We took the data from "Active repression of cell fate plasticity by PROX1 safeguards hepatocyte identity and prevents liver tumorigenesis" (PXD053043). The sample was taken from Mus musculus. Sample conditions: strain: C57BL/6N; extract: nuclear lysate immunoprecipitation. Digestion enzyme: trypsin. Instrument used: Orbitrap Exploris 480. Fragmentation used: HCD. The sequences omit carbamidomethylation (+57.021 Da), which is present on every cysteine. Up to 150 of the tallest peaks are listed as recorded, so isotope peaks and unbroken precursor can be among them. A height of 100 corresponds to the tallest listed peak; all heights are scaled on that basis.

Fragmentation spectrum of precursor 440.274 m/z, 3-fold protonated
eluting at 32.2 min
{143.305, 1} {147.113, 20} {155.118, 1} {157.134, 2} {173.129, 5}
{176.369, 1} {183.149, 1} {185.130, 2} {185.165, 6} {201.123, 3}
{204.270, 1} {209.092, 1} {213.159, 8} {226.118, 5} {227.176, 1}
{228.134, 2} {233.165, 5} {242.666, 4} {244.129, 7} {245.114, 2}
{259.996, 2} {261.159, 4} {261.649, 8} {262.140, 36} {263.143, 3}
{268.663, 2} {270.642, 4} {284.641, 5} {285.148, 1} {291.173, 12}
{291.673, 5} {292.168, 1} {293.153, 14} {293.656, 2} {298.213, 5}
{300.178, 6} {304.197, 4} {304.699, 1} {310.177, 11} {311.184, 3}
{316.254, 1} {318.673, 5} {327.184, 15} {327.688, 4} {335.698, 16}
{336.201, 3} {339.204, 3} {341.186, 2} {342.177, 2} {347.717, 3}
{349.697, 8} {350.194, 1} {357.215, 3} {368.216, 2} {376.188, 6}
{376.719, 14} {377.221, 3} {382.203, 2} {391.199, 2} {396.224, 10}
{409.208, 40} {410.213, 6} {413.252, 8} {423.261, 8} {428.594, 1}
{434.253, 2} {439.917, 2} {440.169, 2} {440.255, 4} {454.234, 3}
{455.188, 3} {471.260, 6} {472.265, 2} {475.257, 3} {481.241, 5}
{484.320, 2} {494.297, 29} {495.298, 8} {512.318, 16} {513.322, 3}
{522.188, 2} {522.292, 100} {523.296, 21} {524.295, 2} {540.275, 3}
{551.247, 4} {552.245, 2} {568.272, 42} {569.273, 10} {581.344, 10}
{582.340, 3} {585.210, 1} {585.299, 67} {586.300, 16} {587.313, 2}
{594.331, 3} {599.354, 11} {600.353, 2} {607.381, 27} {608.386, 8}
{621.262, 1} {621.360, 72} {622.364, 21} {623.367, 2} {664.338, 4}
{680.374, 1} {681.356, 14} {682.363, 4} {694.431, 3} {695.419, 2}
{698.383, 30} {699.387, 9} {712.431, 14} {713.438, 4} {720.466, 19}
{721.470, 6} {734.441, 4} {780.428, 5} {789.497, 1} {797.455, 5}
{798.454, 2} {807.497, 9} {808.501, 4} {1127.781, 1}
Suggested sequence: KVANVSLLALYK
Certainty: secure
Theoretical neutral mass: 1317.8020 Da
Intensity explained: 27%
Bonds covered: 8 of 11
Protein: Small ribosomal subunit protein uS12 (Rps23, P62267)
Protein positions: 124-135
Measured neutral mass: 1317.800 Da
Matched peaks: 147.113 [y1], 291.173 [b6-H2O²⁺], 291.673 [b6-H2O²⁺ isotope], 292.168 [y2-H2O], 293.153 [y2-NH3], 298.213 [LLA internal], 300.178 [b6²⁺], 304.197 [y5²⁺], 304.699 [y5²⁺ isotope], 310.177 [y2], 347.717 [b7-H2O²⁺], 396.224 [b4-NH3], 413.252 [b4], 423.261 [y3], 484.320 [a5], 494.297 [y4], 495.298 [y4 isotope], 512.318 [b5], 513.322 [b5 isotope], 581.344 [b6-H2O], 599.354 [b6], 600.353 [b6 isotope], 607.381 [y5], 608.386 [y5 isotope], 694.431 [b7-H2O], 712.431 [b7], 713.438 [b7 isotope], 720.466 [y6], 721.470 [y6 isotope], 807.497 [y7], 808.501 [y7 isotope]